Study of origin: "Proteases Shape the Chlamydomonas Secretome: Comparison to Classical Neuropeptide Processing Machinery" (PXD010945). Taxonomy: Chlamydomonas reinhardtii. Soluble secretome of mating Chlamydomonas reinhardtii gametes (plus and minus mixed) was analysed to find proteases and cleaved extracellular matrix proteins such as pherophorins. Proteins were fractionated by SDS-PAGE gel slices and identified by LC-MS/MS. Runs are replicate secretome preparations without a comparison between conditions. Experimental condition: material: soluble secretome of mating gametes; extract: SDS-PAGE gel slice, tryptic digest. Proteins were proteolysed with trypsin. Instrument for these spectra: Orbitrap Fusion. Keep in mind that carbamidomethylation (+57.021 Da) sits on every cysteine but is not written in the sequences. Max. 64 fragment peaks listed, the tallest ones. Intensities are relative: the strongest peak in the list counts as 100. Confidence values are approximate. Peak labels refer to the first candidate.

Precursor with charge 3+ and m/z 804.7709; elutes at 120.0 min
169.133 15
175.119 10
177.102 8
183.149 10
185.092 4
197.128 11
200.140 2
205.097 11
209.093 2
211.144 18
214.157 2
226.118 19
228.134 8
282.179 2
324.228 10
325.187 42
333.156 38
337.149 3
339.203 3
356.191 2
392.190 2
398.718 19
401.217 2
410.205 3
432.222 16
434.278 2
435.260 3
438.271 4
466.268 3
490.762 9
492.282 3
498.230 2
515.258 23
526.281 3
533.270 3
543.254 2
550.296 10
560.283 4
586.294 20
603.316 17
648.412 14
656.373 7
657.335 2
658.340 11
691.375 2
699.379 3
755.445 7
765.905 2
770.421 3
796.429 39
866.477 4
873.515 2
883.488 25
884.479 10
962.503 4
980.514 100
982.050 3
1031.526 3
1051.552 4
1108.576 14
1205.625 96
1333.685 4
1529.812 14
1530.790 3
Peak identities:
175.119 → y1
515.258 → y4
586.294 → y5
699.379 → y6
796.429 → y7
398.718 → y7^2
980.514 → y9
490.762 → y9^2
1051.552 → y10
526.281 → y10^2
1108.576 → y11
1205.625 → y12
603.316 → y12^2
1333.685 → y13
1529.812 → y15
205.097 → b2
333.156 → b3
432.222 → b4
560.283 → b5
657.335 → b6
770.421 → b7
498.230 → y4-NH3
962.503 → y9-H2O
658.340 → y13-H2O^2
982.050 → y19-H2O^2
543.254 → b5-NH3
866.477 → b8-NH3
177.102 → a2
169.133 → int PV-CO
183.149 → int PL-CO
185.092 → int PS
197.128 → int PV
200.140 → int QV-CO
211.144 → int PL
226.118 → int QP
228.134 → int QV
282.179 → int PLA
324.228 → int PLL
325.187 → int VQP
339.203 → int QPL
356.191 → int QVQ
410.205 → int PGAPS
438.271 → int VQPL
466.268 → int PSPLA
550.296 → int PVQPGA
648.412 → int PLLPVQ
Sequence: GFQVQPLLPVQPGAPSPLAPQDR, 0.99
Chemical formula: C110H174N30O31; Calculated monoisotopic mass: 2411.2961 Da; Error: -2.2 ppm; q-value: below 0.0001; From protein: phosphoribosylformylglycinamidine synthase (CHLRE_08g364800v5, A8J3Y6); Order taken from the database: G1-F2, P9-V10, P15-S16, P20-D22